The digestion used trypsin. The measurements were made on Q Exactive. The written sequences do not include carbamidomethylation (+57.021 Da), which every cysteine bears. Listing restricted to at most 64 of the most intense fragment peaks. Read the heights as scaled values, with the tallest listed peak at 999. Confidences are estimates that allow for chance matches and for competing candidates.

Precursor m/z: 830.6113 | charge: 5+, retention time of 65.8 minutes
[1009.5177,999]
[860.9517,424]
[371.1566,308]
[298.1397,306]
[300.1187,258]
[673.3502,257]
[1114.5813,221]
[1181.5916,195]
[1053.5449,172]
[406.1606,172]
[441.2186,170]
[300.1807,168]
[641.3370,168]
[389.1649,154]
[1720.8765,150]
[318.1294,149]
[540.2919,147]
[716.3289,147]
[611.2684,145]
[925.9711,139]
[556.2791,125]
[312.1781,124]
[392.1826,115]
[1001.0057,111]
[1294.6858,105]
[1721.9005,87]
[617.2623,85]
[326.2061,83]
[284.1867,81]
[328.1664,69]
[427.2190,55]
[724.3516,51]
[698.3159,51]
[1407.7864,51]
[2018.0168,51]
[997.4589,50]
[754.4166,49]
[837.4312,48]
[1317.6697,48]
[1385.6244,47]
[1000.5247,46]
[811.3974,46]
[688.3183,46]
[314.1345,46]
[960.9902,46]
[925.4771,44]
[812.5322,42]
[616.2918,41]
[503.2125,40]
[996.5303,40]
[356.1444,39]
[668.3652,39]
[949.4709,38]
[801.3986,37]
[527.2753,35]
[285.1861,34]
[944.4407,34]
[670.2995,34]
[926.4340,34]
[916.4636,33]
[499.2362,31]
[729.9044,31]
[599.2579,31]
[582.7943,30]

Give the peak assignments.
298.1397: int PAE
300.1187: b3-H2O
312.1781: y2
314.1345: int PTD
318.1294: b3
328.1664: int PMV
356.1444: int EEP
371.1566: b4-H2O
389.1649: b4
406.1606: int FEE
427.2190: int PTDL
441.2186: y3
503.2125: int FEEP
527.2753: y9(2+)
540.2919: y4
556.2791: int PMVLD
582.7943: y10-NH3(2+)
599.2579: b6-H2O
611.2684: int PAEPTD
617.2623: b6
641.3370: y5
668.3652: int PTDLLQ
673.3502: y18(3+)
698.3159: b7-H2O
716.3289: b7
754.4166: y6
811.3974: b8-H2O
860.9517: y15(2+)
916.4636: y16-H2O(2+)
925.4771: y16(2+)
926.4340: b9-H2O
944.4407: b9
960.9902: y17(2+)
996.5303: y8
1000.5247: y18-H2O(2+)
1001.0057: y18-NH3(2+)
1009.5177: y18(2+)
1053.5449: y9
1114.5813: y20(2+)
1181.5916: y10
1294.6858: y11
1385.6244: b14-H2O
1407.7864: y12
1720.8765: y15
2018.0168: y18

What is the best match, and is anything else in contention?
SETAPMVLDTEGTAIFEEPIPAEPTDLLQGNQLTVEHR, probability 99%

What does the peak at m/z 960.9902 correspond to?
The signal at m/z 960.9902 is annotated y17(2+): the last 17 residues (AEPTDLLQGNQLTVEHR), charge 2+.

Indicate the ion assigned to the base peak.
At m/z 1009.5177: y18(2+), corresponding to the last 18 residues (PAEPTDLLQGNQLTVEHR), charge 2+.

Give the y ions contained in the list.
y2, y3, y4, y5, y6, y8, y9, y10, y11, y12, y15, y16, y17, y18 and y20.